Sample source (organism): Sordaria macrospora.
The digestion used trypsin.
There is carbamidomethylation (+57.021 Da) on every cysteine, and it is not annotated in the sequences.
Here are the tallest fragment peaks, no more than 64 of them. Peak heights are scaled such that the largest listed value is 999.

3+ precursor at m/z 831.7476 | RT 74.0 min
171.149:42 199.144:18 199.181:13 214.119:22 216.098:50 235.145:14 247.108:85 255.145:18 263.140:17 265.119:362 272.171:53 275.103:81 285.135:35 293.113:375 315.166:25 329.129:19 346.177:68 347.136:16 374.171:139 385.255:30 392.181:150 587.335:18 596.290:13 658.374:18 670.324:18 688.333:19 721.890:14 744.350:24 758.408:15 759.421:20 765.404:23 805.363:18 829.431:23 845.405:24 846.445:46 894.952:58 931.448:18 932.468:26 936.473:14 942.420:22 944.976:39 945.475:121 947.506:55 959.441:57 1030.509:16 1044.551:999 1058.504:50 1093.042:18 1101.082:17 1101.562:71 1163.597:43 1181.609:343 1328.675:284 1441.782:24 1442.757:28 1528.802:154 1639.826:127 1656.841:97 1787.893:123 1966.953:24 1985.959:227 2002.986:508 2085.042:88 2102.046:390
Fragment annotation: y2+ at 272.171 | y3+ at 385.255 | y5+ at 587.335 | y6+ at 658.374 | y7+ at 759.421 | y8+ at 846.445 | y9+ at 947.506 | y10+ at 1044.551 | y11+ at 1181.609 | y12+ at 1328.675 | y13+ at 1441.782 | y14+ at 1528.802 | y15+ at 1656.841 | y16+ at 1787.893 | y17++ at 944.976 | y18+ at 2002.986 | y19+ at 2102.046 | y20++ at 1101.082 | b2+ at 293.113 | b3+ at 392.181 | y2-NH3+ at 255.145 | y8-NH3+ at 829.431 | y11-H2O+ at 1163.597 | y15-NH3+ at 1639.826 | y17-NH3++ at 936.473 | y18-NH3+ at 1985.959 | y19-NH3+ at 2085.042 | b2-H2O+ at 275.103 | b3-H2O+ at 374.171 | b6-H2O+ at 688.333 | a2+ at 265.119 | internal-VV-CO at 171.149 | internal-VV at 199.144 | internal-VN at 214.119 | internal-NT at 216.098 | internal-YV-CO at 235.145 | internal-YV at 263.140 | internal-FH at 285.135 | internal-VNT at 315.166 | internal-NTM-H2O at 329.129 | internal-NTM at 347.136
Assignment: EYVVNTMQSIFHPTSTAAMLPR, probability 0.99
Formula: C110H173N29O33S2
Cleavages seen: 18 of 21
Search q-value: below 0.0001
Protein match: Glucose-methanol-choline oxidoreductase N-terminal domain-containing protein (SMACR_00180, A0A8S9A8V0)
Organism: Sordaria macrospora
Observed mass: 2492.221 Da